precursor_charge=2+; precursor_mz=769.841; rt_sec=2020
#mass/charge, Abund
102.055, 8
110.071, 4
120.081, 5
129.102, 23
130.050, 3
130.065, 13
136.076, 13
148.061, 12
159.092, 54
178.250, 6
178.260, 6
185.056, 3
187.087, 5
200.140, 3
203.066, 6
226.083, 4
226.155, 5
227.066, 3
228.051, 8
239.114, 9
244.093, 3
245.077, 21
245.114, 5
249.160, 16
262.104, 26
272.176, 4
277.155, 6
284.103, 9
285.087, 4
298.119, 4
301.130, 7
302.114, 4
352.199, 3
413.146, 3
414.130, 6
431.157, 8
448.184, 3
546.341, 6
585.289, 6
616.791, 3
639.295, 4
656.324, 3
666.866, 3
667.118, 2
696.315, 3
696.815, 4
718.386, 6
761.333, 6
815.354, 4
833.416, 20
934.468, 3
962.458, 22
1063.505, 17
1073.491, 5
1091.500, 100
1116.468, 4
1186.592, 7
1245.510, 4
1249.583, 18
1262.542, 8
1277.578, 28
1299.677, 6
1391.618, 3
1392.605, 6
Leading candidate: YIIRGDDEEWNE
Reliability: confident, 99%
Modified residues: none; Monoisotopic mass: 1537.6685 Da; Share of listed intensity explained: 69%; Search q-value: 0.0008; From protein: RNA cytidine acetyltransferase (NAT10, Q9H0A0); Taxon: Homo sapiens; Residues the ladder does not order: Y1-I2, I3-R4, G5-D6
Peak identities:
102.055 → immonium E
130.050 → y1-18
136.076 → immonium Y
148.061 → y1
159.092 → immonium W
244.093 → y2-18
245.077 → y2-17
249.160 → a2
262.104 → y2
277.155 → b2
301.130 → int. WN
431.157 → y3-17
448.184 → y3
546.341 → b4
639.295 → b10(2+)
696.315 → b11(2+)
696.815 → b11(2+) iso1
718.386 → b6
761.333 → parent-17(2+)
833.416 → b7
934.468 → a8
962.458 → b8
1063.505 → a9
1073.491 → b9-18
1091.500 → b9
1245.510 → y10-17
1249.583 → a10
1277.578 → b10
1391.618 → b11

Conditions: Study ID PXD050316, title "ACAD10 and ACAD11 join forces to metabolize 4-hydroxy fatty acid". Species of origin: Homo sapiens. Experimental condition: material: cell lysate affinity pull-down; extract: anti-HA pull-down. Digestion was done with Glu-C. These are HCD spectra acquired on Orbitrap Fusion Lumos.